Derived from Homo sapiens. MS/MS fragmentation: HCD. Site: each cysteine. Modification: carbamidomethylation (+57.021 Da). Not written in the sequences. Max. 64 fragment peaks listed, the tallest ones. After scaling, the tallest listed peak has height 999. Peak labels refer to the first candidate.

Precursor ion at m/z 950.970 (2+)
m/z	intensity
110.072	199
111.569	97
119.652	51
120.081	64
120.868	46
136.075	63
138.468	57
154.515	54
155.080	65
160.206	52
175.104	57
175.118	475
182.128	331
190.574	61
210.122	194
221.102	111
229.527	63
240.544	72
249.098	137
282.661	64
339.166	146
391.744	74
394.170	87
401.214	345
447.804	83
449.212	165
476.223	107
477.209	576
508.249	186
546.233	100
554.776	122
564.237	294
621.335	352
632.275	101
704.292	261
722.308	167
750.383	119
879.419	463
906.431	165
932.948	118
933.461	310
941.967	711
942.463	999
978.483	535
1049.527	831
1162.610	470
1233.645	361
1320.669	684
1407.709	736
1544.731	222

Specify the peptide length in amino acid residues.
A total of 17 residues.

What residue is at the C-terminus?
Arginine, R.

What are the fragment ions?
175.118: y1+ +R; 508.249: y4+ +GFE; 621.335: y5+ +L; 750.383: y6+ +E; 879.419: y7+ +E; 978.483: y8+ +V; 1049.527: y9+ +A; 1162.610: y10+ +L; 1233.645: y11+ +A; 1320.669: y12+ +S; 1407.709: y13+ +S; 210.122: b2-H2O+; 339.166: b3-H2O+; 476.223: b4-H2O+; 477.209: b4-NH3+; 564.237: b5-NH3+; 722.308: b7-NH3+; 906.431: b9-NH3+; 941.967: precursor-H2O++; 942.463: precursor-NH3++; 110.072: imm H; 120.081: imm F

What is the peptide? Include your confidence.
QVEHSSALAVEELGFER
Certainty: 99%